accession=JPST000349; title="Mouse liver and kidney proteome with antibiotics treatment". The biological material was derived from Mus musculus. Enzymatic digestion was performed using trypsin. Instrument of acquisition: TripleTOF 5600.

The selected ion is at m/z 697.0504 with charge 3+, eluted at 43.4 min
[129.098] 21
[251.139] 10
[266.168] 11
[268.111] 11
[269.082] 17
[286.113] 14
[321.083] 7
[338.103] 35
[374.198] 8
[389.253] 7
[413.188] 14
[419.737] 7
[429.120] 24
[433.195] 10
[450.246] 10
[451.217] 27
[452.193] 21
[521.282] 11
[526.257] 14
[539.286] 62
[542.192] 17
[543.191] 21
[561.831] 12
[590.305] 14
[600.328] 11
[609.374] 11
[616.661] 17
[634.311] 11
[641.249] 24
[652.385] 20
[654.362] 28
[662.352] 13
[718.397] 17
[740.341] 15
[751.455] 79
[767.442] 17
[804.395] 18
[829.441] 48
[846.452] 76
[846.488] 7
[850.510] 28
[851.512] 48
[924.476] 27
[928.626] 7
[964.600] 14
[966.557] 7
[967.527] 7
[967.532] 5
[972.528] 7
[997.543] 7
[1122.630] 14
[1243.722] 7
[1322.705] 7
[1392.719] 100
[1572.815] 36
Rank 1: KLFQHIAEYLPSYARPR, probability 90%
Formula: C98H149N27O24 | Precursor mass error: +1.2 ppm | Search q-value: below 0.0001 | Protein: Long-chain fatty acid transport protein 2 (Slc27a2, O35488) | Species: Mus musculus | Order taken from the database: K1-L2, A7-E8, Y9-L10, P11-R17
Labelled peaks:
  846.452 y7
  1572.815 y13
  924.476 y15 2+
  389.253 b3
  654.362 b5
  767.442 b6
  967.532 b8
  1322.705 b11-H2O
  662.352 b11-NH3 2+
  413.188 internal FQH
  450.246 internal QHIA